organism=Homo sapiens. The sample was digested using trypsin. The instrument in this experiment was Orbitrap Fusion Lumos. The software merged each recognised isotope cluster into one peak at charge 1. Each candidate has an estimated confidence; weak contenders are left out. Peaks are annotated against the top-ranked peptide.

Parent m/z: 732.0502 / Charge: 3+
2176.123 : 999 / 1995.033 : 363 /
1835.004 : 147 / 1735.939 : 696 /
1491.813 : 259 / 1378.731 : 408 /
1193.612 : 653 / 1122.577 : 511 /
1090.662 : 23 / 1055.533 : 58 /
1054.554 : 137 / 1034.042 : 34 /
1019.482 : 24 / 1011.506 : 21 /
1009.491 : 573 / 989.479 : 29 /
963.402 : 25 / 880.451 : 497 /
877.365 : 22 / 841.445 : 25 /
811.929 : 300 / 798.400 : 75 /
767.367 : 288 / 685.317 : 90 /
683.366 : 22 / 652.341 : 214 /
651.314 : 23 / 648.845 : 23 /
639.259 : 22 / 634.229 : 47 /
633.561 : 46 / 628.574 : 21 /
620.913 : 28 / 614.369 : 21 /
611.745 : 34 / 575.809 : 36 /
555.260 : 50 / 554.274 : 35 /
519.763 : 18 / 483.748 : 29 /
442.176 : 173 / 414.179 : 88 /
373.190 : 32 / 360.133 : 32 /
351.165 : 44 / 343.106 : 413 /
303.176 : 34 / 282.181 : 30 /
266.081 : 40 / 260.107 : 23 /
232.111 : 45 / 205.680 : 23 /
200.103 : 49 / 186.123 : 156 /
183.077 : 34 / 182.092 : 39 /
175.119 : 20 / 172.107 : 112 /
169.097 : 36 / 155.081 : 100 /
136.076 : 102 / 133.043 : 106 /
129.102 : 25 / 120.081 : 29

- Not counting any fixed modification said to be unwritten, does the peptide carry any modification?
  Yes. The peptide carries the following: carbamidomethylation on C3 and carbamidomethylation on K8.

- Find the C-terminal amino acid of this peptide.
  R, that is, arginine.

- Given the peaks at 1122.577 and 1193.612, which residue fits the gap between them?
  Peak-to-peak difference 71.035; matches alanine (A), residue mass 71.037.

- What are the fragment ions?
  y(1) 175.119, y(5) 652.341, y(6) 767.367, y(7) 880.451, y(8) 1009.491, y(9) 1122.577, y(10) 1193.612, y(11) 1378.731, y(12) 1491.813, y(13)++ 811.929, y(14) 1735.939, y(15) 1835.004, y(16) 1995.033, b(2) 200.103, b(3) 360.133, b(2)-H2O 182.092, b(2)-NH3 183.077, b(3)-NH3 343.106, b(4)-NH3 442.176, b(5)-H2O 554.274, b(5)-NH3 555.260, b(6)-H2O 685.317, b(7)-H2O 798.400, b(9)-H2O 1054.554, b(9)-NH3 1055.533, b(11)-H2O++ 648.845, a(2) 172.107, internal C[Carbamidomethyl]V-CO 232.111, internal C[Carbamidomethyl]V 260.107, internal C[Carbamidomethyl]VL 373.190, immonium C(cam) 133.043, immonium Y 136.076

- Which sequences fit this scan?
  QAC[Carbamidomethyl]VLMIK[Carbamidomethyl]ALELDSNLYR
Match probability: 90%
Other possibilities: none

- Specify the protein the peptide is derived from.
  Myosin-9 (MYH9, P35579), residues 738 to 755.

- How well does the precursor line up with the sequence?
  The calculated m/z equals 732.0501; accordingly, the error equals +0.1 ppm.

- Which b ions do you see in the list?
  b2 and b3.

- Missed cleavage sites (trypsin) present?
  None present.